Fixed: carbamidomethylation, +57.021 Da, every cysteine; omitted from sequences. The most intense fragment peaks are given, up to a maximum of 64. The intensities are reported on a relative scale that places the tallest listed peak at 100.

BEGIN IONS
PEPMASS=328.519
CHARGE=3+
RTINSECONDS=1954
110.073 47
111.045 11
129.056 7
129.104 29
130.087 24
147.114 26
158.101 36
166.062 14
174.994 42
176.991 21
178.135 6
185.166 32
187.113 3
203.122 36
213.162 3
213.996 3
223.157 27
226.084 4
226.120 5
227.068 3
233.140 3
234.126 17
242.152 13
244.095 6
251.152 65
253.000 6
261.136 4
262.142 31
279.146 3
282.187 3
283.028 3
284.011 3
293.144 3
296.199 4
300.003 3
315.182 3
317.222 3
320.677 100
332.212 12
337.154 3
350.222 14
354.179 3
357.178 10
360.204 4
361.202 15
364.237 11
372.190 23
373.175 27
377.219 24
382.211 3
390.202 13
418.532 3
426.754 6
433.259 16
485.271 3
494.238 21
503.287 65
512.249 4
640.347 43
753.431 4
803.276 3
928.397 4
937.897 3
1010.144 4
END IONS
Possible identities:
  MVLHIQDK [99%]
Modifications: none; Molecular formula: C43H74N12O12S; Calculated mass: 982.5270 Da; Intensity explained: 71%; Protein's organism: Homo sapiens; Precursor neutral mass: 982.535 Da
Peaks accounted for:
- Imm-H, 110.073
- y1-H2O, 129.104
- y1-NH3, 130.087
- y1, 147.114
- internal VL-CO, 185.166
- a2, 203.122
- internal VL, 213.162
- internal LH-CO, 223.157
- internal IQ, 242.152
- internal QD, 244.095
- internal LH, 251.152
- y2, 262.142
- y5++, 320.677
- internal VLH, 350.222
- internal IQD, 357.178
- internal LHI, 364.237
- y3-H2O, 372.190
- y3-NH3, 373.175
- y6++, 377.219
- y3, 390.202
- y7++, 426.754
- y4-H2O, 485.271
- internal HIQD, 494.238
- y4, 503.287
- y5, 640.347
- y6, 753.431

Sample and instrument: Species sampled: Homo sapiens. Cleaved with trypsin. The spectra were recorded with HCD fragmentation.